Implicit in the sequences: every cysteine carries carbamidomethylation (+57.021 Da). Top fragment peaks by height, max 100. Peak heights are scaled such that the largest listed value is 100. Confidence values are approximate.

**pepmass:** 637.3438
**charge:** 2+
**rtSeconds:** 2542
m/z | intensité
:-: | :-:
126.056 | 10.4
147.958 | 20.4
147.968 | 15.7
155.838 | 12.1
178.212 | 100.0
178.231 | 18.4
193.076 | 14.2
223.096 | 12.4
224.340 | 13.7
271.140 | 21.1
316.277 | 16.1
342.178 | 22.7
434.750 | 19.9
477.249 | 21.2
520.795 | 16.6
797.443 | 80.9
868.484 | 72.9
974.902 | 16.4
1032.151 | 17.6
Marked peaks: y5-17(2+) at 342.178; y7(2+) at 434.750; b3 at 477.249; y6 at 797.443; y7 at 868.484
Sequence: YK[GG]APFHQLR (0.90)
Calculated mass: 1272.6727 Da; Bond coverage: 2 of 8; Neutral mass: 1272.673 Da; Order not shown by the fragments: Y1-K2, P4-R9

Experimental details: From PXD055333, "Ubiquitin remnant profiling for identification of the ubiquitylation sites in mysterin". Species of origin: Homo sapiens. Recorded for this sample: strain: HEK293T; material: cells; genotype: mysterin wild type overexpression; extract: K-ε-GG ubiquitin remnant peptide enrichment. Proteolysis was carried out with trypsin. How were the spectra acquired? On Orbitrap Fusion Lumos, using HCD.